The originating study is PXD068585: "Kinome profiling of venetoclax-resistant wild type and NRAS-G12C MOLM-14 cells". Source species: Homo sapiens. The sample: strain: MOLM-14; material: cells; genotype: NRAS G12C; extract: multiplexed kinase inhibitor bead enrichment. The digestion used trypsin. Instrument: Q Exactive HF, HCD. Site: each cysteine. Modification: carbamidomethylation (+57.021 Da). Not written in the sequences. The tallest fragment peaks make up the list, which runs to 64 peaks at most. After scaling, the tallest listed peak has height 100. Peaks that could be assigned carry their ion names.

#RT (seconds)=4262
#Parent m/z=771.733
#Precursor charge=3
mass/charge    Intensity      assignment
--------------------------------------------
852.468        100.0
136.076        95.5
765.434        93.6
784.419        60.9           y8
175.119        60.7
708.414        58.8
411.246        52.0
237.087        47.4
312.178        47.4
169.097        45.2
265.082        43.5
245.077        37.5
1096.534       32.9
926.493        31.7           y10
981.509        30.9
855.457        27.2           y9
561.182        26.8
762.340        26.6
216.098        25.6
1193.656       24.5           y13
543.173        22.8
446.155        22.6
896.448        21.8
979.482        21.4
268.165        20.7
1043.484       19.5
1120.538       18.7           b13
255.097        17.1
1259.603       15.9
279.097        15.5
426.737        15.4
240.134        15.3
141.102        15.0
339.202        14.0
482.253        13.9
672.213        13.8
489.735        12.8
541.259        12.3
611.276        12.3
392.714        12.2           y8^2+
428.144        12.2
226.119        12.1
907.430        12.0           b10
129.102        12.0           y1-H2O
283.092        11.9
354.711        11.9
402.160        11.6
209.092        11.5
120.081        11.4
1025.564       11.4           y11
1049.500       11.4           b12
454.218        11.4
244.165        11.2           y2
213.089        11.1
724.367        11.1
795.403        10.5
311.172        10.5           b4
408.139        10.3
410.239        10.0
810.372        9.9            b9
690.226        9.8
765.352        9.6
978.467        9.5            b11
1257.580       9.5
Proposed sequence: AAAPQAENGPAAAPAVAAPAATEAPK
Assignment confidence: probable
Chemical formula: C100H161N29O34
Calculated mass: 2312.1761 Da
Intensity explained: 17%
Backbone bonds with an ion: 11 of 25
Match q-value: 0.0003
Protein match: Spliceosome associated factor 3, U4/U6 recycling protein (SART3, Q15020)
Neutral mass: 2312.177 Da
Order taken from the database: A1-P4, Q5-G9, P14-A15, P19-A24, P25-K26